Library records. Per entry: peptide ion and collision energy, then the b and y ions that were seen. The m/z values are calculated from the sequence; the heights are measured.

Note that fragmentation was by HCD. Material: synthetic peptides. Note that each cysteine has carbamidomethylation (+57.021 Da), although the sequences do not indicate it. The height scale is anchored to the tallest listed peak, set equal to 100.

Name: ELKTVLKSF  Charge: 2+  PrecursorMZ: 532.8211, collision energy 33
166.086 81 y1
243.134 9 b2
253.118 100 y2
371.229 9 b3
381.213 44 y3
406.766 2 b7^2+
411.758 29 y7^2+
450.282 20 b8^2+
468.300 14 y8^2+
472.277 12 b4
494.297 26 y4
571.345 13 b5
593.366 18 y5
684.429 21 b6
694.413 44 y6
812.524 6 b7
822.508 31 y7
899.556 6 b8

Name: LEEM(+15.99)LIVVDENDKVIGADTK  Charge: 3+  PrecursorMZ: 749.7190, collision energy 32
147.113 18 y1
243.134 79 b2
248.160 100 y2
363.187 16 y3
416.250 3 y8^2+
434.225 6 y4
491.246 53 y5
519.212 34 b4
530.785 6 y10^2+
595.307 15 y11^2+
604.330 52 y6
632.296 24 b5
652.820 35 y12^2+
702.354 64 y13^2+
703.398 34 y7
745.380 8 b6
751.888 95 y14^2+
808.430 59 y15^2+
822.413 1 b14^2+
831.493 18 y8
844.448 3 b7
864.973 31 y16^2+
938.490 7 y17^2+
946.520 9 y9
1003.012 10 y18^2+
1060.563 10 y10
1067.533 4 y19^2+
1189.606 12 y11
1304.633 31 y12
1403.701 28 y13
1502.770 21 y14
1615.854 4 y15

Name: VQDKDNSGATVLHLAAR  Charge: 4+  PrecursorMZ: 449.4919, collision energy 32
175.119 21 y1
228.134 14 b2
246.156 7 y2
284.172 51 y5^2+
294.184 1 y8^3+
317.193 41 y3
340.714 22 y6^2+
343.161 3 b3
390.248 10 y7^2+
430.277 77 y4
440.772 18 y8^2+
476.290 10 y9^2+
484.935 8 y14^3+
504.801 16 y10^2+
508.736 1 b10^2+
517.271 2 b15^3+
523.278 9 y15^3+
548.317 14 y11^2+
565.964 1 y16^3+
567.336 100 y5
586.283 2 b5
605.339 7 y12^2+
662.852 8 y13^2+
680.420 63 y6
700.326 2 b6
726.900 4 y14^2+
779.489 18 y7
784.413 1 y15^2+
880.536 12 y8
951.573 2 y9
1008.595 5 y10
1016.464 1 b10
1095.627 2 y11

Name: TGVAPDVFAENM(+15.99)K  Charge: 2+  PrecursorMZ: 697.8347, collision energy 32
147.113 4 y1
159.076 26 b2
258.145 100 b3
294.148 5 y2
329.182 20 b4
408.191 15 y3
533.747 37 y9^2+
537.234 12 y4
541.262 2 b6
569.266 11 y10^2+
608.271 23 y5
755.339 31 y6
854.408 17 y7
969.435 12 y8
1066.487 68 y9
1137.525 16 y10

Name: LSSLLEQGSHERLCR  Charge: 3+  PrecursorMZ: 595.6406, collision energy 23
201.123 29 b2
288.155 9 b3
401.239 17 b4
507.749 15 y8^2+
514.324 7 b5
571.778 20 y9^2+
636.299 72 y10^2+
692.841 85 y11^2+
749.383 29 y12^2+
792.899 100 y13^2+
836.415 54 y14^2+

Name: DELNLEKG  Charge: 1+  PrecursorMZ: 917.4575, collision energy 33
204.134 47 y2
245.077 100 b2
333.177 20 y3
358.161 64 b3
446.261 23 y4
472.204 81 b4
560.304 18 y5
585.288 47 b5
673.388 11 y6
714.330 8 b6
802.430 6 y7